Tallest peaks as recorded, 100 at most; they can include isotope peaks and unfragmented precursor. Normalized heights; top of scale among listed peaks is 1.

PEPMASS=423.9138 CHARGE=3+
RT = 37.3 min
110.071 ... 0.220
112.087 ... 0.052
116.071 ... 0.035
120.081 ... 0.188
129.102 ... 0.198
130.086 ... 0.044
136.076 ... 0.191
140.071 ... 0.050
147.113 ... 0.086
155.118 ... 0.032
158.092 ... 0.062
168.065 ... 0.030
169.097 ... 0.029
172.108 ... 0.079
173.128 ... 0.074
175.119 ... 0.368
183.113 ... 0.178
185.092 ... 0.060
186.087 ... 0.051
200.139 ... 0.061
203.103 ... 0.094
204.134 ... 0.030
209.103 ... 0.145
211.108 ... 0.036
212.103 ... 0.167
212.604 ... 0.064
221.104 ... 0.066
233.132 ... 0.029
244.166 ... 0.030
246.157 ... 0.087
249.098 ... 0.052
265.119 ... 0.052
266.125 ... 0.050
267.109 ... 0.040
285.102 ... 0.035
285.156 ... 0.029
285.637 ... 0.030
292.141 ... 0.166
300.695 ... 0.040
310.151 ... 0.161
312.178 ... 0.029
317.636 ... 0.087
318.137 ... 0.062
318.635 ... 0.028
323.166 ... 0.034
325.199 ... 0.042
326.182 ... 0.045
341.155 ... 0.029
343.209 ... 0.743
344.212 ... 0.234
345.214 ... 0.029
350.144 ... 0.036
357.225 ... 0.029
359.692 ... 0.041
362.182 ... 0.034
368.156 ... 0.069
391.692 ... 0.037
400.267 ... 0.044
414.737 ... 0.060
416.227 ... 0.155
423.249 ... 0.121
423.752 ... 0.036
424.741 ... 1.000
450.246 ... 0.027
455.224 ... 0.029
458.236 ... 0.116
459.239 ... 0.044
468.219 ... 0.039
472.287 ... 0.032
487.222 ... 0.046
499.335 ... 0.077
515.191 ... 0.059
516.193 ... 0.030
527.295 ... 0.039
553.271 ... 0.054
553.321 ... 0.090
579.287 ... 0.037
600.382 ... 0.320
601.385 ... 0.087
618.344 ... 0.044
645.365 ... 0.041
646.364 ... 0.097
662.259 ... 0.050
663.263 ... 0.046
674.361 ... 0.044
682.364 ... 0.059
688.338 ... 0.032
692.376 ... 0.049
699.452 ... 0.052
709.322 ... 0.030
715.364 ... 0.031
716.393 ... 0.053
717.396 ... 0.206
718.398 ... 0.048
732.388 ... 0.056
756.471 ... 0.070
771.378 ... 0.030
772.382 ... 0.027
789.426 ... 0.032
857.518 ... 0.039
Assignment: QVGQTGVTVRPK
Match confidence: very likely
Modifications: none; Formula: C54H96N18O17; Precursor mass error: -0.4 ppm; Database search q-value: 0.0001; Precursor neutral mass: 1268.720 Da; Order not shown by the fragments: Q1-G3
Interpreted peaks: y5 at 600.382 | y1-H2O at 129.102 | y5 isotope at 601.385 | y1 at 147.113 | y4 at 499.335 | y7 at 756.471 | a2 at 200.139 | b6-H2O at 553.271 | immonium R-NH3 at 112.087 | y6 at 699.452 | y1-NH3 at 130.086 | y3 at 400.267 | y5^2+ at 300.695 | y8 at 857.518 | b2-NH3 at 211.108 | y2 at 244.166 | b3 at 285.156
Likely also present: TEHM(+15.99)FM(+15.99)DPAR [z=3] - y1 at 175.119 | y2 at 246.157 | y3 at 343.209 | b3 at 368.156 | y4 at 458.236 | b4 at 515.191 | b5 at 662.259

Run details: Cleavage enzyme: trypsin. Fragmentation: HCD; instrument: Orbitrap Exploris 480.